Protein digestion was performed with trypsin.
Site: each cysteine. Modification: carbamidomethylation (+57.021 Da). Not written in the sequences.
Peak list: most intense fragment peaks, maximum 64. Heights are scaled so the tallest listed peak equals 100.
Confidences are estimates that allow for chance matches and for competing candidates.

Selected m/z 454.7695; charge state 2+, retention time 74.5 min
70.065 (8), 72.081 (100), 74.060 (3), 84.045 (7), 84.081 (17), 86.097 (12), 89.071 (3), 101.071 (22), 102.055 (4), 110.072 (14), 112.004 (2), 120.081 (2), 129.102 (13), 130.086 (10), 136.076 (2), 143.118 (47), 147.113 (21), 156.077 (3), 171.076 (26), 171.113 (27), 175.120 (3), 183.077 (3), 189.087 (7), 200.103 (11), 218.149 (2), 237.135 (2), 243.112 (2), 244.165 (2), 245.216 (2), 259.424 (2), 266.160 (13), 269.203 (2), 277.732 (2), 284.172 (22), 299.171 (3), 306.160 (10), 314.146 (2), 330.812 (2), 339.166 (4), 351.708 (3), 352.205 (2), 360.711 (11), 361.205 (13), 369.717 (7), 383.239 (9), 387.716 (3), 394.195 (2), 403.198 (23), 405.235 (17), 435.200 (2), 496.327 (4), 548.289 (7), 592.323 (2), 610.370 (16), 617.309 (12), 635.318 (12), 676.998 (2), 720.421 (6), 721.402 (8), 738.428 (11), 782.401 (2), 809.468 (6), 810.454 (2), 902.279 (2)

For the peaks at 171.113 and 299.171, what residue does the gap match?
The difference is 128.058, which corresponds to glutamine (Q), residue mass 128.059.

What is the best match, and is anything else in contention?
VAQNIVHK
How sure: confident

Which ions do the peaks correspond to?
147.113: y1 | 284.172: y2 | 383.239: y3 | 496.327: y4 | 610.370: y5 | 738.428: y6 | 369.717: y6 2+ | 809.468: y7 | 405.235: y7 2+ | 171.113: b2 | 299.171: b3 | 129.102: y1-H2O | 130.086: y1-NH3 | 266.160: y2-H2O | 721.402: y6-NH3 | 361.205: y6-NH3 2+ | 143.118: a2 | 200.103: internal AQ | 237.135: internal VH | 314.146: internal AQN | 72.081: Imm-V | 84.045: Imm-Q-NH3 | 84.081: Imm-K-NH3 | 86.097: Imm-L/I | 101.071: Imm-Q | 110.072: Imm-H

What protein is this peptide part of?
Tumor necrosis factor alpha-inducing protein (BIZ48_02855, A0A024C515, Helicobacter pylori), residues 82 to 89; it is shared, with other genes numbering 35.